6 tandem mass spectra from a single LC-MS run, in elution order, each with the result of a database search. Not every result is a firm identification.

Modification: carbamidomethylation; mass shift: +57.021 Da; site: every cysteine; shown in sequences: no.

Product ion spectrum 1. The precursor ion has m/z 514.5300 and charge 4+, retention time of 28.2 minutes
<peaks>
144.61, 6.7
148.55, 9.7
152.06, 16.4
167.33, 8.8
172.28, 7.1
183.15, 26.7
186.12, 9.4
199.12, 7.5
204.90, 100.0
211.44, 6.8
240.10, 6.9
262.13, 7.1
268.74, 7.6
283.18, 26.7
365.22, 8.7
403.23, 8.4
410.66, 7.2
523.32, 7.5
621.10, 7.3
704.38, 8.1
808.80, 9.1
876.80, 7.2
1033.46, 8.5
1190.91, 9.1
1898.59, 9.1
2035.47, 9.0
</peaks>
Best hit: none found

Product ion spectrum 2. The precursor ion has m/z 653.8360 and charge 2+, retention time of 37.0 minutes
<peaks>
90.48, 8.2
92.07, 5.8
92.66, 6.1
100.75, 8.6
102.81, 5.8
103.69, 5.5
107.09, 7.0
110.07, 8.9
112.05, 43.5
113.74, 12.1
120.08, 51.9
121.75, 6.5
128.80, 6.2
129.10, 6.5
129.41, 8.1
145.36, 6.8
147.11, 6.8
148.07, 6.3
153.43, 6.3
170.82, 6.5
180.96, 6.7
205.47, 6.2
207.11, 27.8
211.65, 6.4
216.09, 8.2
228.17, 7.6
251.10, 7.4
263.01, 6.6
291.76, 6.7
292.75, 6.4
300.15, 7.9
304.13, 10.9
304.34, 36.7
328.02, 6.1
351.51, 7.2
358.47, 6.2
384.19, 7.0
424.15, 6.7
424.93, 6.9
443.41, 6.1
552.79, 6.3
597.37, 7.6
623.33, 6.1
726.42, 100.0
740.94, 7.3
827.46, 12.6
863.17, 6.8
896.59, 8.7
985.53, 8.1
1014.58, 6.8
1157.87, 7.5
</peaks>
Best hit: FSSSATPPSAQVK [0.80] / anything else [0.20]
Ions assigned:
<peaks>
90.48, 8.2 (n/a)
92.07, 5.8 (n/a)
92.66, 6.1 (n/a)
100.75, 8.6 (n/a)
102.81, 5.8 (n/a)
103.69, 5.5 (n/a)
107.09, 7.0 (n/a)
110.07, 8.9 (n/a)
112.05, 43.5 (n/a)
113.74, 12.1 (n/a)
120.08, 51.9 (immonium F)
121.75, 6.5 (n/a)
128.80, 6.2 (n/a)
129.10, 6.5 (y1-H2O)
129.41, 8.1 (n/a)
145.36, 6.8 (n/a)
147.11, 6.8 (y1)
148.07, 6.3 (n/a)
153.43, 6.3 (n/a)
170.82, 6.5 (n/a)
180.96, 6.7 (n/a)
205.47, 6.2 (n/a)
207.11, 27.8 (a2)
211.65, 6.4 (n/a)
216.09, 8.2 (n/a)
228.17, 7.6 (y2-H2O)
251.10, 7.4 (n/a)
263.01, 6.6 (n/a)
291.76, 6.7 (n/a)
292.75, 6.4 (n/a)
300.15, 7.9 (n/a)
304.13, 10.9 (b3-H2O)
304.34, 36.7 (n/a)
328.02, 6.1 (n/a)
351.51, 7.2 (n/a)
358.47, 6.2 (n/a)
384.19, 7.0 (PSAQ internal)
424.15, 6.7 (n/a)
424.93, 6.9 (n/a)
443.41, 6.1 (n/a)
552.79, 6.3 (n/a)
597.37, 7.6 (n/a)
623.33, 6.1 (n/a)
726.42, 100.0 (y7)
740.94, 7.3 (n/a)
827.46, 12.6 (y8)
863.17, 6.8 (n/a)
896.59, 8.7 (n/a)
985.53, 8.1 (y10)
1014.58, 6.8 (n/a)
1157.87, 7.5 (n/a)
</peaks>

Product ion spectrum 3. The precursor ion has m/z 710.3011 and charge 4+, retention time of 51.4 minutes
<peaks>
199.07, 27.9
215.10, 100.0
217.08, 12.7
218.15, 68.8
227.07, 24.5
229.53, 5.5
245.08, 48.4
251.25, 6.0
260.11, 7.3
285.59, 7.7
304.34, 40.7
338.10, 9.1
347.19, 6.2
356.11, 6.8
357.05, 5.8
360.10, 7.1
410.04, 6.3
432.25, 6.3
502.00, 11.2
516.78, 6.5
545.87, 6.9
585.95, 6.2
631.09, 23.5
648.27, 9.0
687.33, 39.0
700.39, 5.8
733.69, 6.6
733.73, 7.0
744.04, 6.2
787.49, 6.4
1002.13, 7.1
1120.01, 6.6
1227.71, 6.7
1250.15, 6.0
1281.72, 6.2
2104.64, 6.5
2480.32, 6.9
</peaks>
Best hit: DVEDEDEGEEEARETFRDPNEEAK [0.60] / anything else [0.40]
Ions assigned:
<peaks>
199.07, 27.9 (n/a)
215.10, 100.0 (b2)
217.08, 12.7 (n/a)
218.15, 68.8 (y2)
227.07, 24.5 (n/a)
229.53, 5.5 (n/a)
245.08, 48.4 (n/a)
251.25, 6.0 (n/a)
260.11, 7.3 (n/a)
285.59, 7.7 (n/a)
304.34, 40.7 (n/a)
338.10, 9.1 (n/a)
347.19, 6.2 (y3)
356.11, 6.8 (n/a)
357.05, 5.8 (n/a)
360.10, 7.1 (DED internal)
410.04, 6.3 (n/a)
432.25, 6.3 (n/a)
502.00, 11.2 (n/a)
516.78, 6.5 (n/a)
545.87, 6.9 (n/a)
585.95, 6.2 (n/a)
631.09, 23.5 (n/a)
648.27, 9.0 (n/a)
687.33, 39.0 (y6)
700.39, 5.8 (n/a)
733.69, 6.6 (n/a)
733.73, 7.0 (n/a)
744.04, 6.2 (n/a)
787.49, 6.4 (n/a)
1002.13, 7.1 (n/a)
1120.01, 6.6 (n/a)
1227.71, 6.7 (n/a)
1250.15, 6.0 (n/a)
1281.72, 6.2 (n/a)
2104.64, 6.5 (n/a)
2480.32, 6.9 (n/a)
</peaks>

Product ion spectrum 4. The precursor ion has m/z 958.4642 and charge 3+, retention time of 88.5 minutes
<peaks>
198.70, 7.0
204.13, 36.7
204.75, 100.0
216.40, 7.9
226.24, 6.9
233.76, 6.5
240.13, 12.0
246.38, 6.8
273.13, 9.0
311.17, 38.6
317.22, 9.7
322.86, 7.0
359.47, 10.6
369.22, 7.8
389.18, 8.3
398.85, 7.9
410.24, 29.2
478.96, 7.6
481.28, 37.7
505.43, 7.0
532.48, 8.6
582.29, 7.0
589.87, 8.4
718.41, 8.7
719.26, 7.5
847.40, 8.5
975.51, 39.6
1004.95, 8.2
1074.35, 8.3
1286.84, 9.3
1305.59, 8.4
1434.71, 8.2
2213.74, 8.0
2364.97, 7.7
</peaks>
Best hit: no confident match

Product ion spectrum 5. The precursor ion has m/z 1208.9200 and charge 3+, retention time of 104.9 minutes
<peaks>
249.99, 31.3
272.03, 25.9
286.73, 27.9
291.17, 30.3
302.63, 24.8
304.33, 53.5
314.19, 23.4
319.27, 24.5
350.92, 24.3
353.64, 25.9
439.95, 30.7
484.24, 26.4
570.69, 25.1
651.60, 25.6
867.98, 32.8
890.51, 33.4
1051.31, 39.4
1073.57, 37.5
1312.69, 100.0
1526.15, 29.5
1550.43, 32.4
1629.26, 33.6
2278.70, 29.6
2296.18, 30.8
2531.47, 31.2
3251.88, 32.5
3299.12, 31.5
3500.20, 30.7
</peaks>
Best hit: no peptide assigned

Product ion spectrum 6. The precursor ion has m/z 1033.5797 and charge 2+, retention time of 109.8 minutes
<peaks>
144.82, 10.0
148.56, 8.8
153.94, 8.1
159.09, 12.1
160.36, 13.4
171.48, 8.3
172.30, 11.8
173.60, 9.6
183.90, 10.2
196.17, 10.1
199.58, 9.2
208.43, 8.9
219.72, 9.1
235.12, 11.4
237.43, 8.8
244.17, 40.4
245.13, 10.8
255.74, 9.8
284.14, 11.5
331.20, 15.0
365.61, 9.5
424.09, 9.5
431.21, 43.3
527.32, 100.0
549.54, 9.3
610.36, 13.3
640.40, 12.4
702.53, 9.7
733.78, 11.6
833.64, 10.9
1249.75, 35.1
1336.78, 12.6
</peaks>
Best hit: no reliable match

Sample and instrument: Digestion of the proteins employed trypsin. Mass spectrometer: Q Exactive.